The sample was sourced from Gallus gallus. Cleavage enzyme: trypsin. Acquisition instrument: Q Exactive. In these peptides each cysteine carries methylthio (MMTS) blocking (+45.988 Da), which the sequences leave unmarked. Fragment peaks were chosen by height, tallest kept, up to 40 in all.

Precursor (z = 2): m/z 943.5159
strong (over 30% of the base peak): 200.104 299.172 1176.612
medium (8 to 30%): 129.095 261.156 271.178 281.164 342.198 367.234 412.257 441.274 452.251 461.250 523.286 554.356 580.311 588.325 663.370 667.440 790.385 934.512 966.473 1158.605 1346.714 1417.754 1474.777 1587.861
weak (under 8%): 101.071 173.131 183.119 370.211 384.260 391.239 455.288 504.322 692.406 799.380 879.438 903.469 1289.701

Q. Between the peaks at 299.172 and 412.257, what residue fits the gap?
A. For a gap of 113.085, the match is leucine or isoleucine (L/I), with residue mass 113.084.

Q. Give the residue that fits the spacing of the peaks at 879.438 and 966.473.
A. Gap of 87.035 observed, consistent with residue mass 87.032 for serine (S).

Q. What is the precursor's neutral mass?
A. 1885.017 Da. Working: subtract the proton mass 1.00728 from the m/z, then multiply by 2.

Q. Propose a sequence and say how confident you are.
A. QAVLGAGLPISTDTTTVNK (confidence 0.99)

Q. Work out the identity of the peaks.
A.
  261.16 y(2) +NK
  663.37 y(6)
  879.44 y(8) +TD
  966.47 y(9) +S
  1176.61 y(11) +PI
  1289.70 y(12) +L
  1346.71 y(13) +G
  1417.75 y(14) +A
  1474.78 y(15) +G
  1587.86 y(16) +L
  200.10 b(2) +QA
  299.17 b(3) +V
  412.26 b(4) +L
  1158.61 y(11)-H2O
  281.16 b(3)-H2O
  452.25 b(5)-NH3
  523.29 b(6)-NH3
  580.31 b(7)-NH3
  692.41 b(8)-H2O
  101.07 a(1)
  271.18 a(3)
  384.26 a(4)
  934.51 precursor-H2O++

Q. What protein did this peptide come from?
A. acetyl-CoA C-acetyltransferase (ACAT1, A0A8V0XE68), residues 100 to 118.

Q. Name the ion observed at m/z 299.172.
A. The ion b(3) accounts for m/z 299.172: the first 3 residues (QAV), charge 1+.

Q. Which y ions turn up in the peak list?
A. y2, y6, y8, y9, y11, y12, y13, y14, y15 and y16.